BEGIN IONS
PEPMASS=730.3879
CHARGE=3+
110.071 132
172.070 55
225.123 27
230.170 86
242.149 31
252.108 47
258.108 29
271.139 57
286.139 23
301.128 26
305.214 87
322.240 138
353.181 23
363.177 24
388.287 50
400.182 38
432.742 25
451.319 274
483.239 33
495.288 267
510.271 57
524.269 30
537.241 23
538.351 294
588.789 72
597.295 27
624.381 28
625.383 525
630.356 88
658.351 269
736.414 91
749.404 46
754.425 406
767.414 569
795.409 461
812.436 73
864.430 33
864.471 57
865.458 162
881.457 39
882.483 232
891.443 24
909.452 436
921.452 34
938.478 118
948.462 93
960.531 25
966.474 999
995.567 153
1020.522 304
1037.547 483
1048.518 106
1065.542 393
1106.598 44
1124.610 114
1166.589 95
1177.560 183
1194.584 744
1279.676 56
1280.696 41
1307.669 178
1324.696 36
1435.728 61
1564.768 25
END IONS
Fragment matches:
mz,ion
451.319,y1
538.351,y2
625.383,y3
754.425,y4
882.483,y5
995.567,y6
1124.610,y7
1280.696,y9
495.288,b1
658.351,b2
795.409,b3
909.452,b4
966.474,b5
1065.542,b6
1194.584,b7
1307.669,b8
1435.728,b9
1564.768,b10
736.414,y4-H2O
864.471,y5-H2O
865.458,y5-NH3
432.742,y5-H2O++
1106.598,y7-H2O
891.443,b4-H2O
948.462,b5-H2O
1048.518,b6-NH3
524.269,b6-H2O++
1177.560,b7-NH3
588.789,b7-H2O++
630.356,a2
767.414,a3
881.457,a4
938.478,a5
1037.547,a6
1166.589,a7
1279.676,a8
172.070,int. NG
242.149,int. LQ
252.108,int. HN
258.108,int. QE
271.139,int. NGV
286.139,int. GVE
301.128,int. YH
400.182,int. NGVE
110.071,H immonium
305.214,intact tag
Leading candidate: [TMTpro]-W[Trp->Kynurenin]YHNGVELQESSK[TMTpro]
Estimated probability: 0.90
Other candidates: -
Modified residues: a TMTpro tag on the N-terminus, oxidation to kynurenine on W1 and a TMTpro tag on K13; Formula: C85[13C]14H151N21[15N]4O30; Precursor mass error: +0.4 ppm; Intensity explained: 89%; Backbone bonds with an ion: 12 of 12; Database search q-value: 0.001; Organism: Mus musculus; Observed mass: 2188.142 Da

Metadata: organism=Mus musculus. Conditions of this sample: strain: C57BL/6J; genotype: wild type; mixed in run: ages 6, 15, 24 and 30 months. Digested with trypsin. Acquisition was done on Orbitrap Fusion Lumos.